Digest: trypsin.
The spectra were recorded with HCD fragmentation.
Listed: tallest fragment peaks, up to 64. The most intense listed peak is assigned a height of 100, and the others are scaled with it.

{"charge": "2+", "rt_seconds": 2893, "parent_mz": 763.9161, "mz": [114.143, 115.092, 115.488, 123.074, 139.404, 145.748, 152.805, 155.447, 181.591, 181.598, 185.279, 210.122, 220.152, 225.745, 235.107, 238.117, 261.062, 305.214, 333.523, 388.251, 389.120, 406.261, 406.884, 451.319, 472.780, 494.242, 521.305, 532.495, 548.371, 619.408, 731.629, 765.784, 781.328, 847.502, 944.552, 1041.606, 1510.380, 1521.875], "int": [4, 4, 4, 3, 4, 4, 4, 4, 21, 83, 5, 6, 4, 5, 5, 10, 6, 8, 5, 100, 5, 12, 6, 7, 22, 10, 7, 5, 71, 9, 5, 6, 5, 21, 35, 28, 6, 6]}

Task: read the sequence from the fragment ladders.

Converting the precursor at m/z 763.9161 (2+) to neutral mass gives 1525.818 Da.

y ladder as read from the C-terminus, with water plus a proton (19.018) as the base:
y1 451.319: +432.301 = K(+304.21)
y2 548.371: +97.052 = P
y3 619.408: +71.037 = A
y5 847.502: +228.094 = a mass that would fit D + L/I, or E + V, or M + P, or N + N
y6 944.552: +97.050 = P
y7 1041.606: +97.054 = P
The last y ion falls 485.22 short of MH+, which corresponds to T(+79.97) with the terminal +304.21

Combined: (tmtpro)-T(ph)PP(228.094 Da)APK(tmtpro). These steps give only the mass of each gap.

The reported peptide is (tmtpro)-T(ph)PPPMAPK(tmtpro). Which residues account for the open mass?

- PM: calculated 228.093, observed 228.094
Its calculated mass is 1525.822 Da, and the precursor gives 1525.818.

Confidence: firm, 99%
Assignments:
305.21  intact tag
451.32  y1
472.78  y6(2+)
494.24  int. PPPMA
521.31  y7(2+)
548.37  y2
619.41  y3
847.50  y5
944.55  y6
1041.61  y7